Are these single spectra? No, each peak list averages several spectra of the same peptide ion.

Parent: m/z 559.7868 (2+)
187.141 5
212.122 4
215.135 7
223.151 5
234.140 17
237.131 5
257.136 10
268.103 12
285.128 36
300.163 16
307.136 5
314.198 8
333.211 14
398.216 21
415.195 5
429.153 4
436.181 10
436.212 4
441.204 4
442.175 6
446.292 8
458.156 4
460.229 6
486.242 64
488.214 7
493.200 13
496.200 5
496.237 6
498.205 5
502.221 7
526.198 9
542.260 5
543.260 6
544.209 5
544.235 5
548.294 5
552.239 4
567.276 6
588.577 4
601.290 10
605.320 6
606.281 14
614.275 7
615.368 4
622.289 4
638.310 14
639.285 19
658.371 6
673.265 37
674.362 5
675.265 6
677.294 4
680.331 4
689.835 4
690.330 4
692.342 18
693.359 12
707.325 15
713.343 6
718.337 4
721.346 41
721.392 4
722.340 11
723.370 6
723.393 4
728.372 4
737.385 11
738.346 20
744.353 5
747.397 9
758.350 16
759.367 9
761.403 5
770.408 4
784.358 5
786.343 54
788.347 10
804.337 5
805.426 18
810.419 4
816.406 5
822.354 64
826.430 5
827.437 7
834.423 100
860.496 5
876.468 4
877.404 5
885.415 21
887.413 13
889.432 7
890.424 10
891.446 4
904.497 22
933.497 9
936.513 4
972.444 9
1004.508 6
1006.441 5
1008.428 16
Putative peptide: FHLC[Carbamidomethyl]DIVSK, secure
PTMs: carbamidomethylation on C4
Monoisotopic mass: 1117.5590 Da
Ions assigned:
m/z 234.140: y2
m/z 333.211: y3
m/z 446.292: y4
m/z 721.346: y6
m/z 834.423: y7
m/z 486.242: y8^2+
m/z 285.128: b2
m/z 398.216: b3
m/z 673.265: b5
m/z 786.343: b6
m/z 885.415: b7
m/z 972.444: b8
m/z 215.135: y4-NH3^2+
m/z 816.406: y7-H2O
m/z 257.136: a2
m/z 758.350: a6
m/z 488.214: C[Carbamidomethyl]DIV internal
m/z 502.221: LC[Carbamidomethyl]DI internal
m/z 526.198: HLC[Carbamidomethyl]D internal
m/z 722.340: y6 13C

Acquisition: Organism(s): Zea mays. The fragmentation method was CID.